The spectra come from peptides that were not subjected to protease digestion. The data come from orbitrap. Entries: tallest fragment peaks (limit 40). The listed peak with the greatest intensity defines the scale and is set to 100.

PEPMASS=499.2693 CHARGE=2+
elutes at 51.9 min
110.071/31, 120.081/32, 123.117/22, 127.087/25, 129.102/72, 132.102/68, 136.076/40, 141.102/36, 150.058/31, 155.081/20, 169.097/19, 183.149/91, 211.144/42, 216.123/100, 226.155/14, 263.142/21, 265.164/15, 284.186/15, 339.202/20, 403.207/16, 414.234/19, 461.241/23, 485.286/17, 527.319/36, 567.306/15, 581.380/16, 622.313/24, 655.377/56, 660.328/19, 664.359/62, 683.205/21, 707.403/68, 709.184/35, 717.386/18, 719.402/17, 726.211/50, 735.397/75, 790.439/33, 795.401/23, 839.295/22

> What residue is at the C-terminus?
L/I (leucine or isoleucine).

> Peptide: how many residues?
Residues: 9.

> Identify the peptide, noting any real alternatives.
APKHMGLML
Confidence: confident, 99%

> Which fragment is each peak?
110.071 = immonium H, 132.102 = y1, 141.102 = a2, 169.097 = b2, 263.142 = y2, 622.313 = b6, 664.359 = int(PKHMGL), 707.403 = a7, 717.386 = b7-H2O, 735.397 = b7

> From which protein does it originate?
Nucleoporin SEH1 (SEH1L, Q96EE3), residues 122 to 130.

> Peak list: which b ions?
b2, b6 and b7.

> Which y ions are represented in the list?
y1 and y2.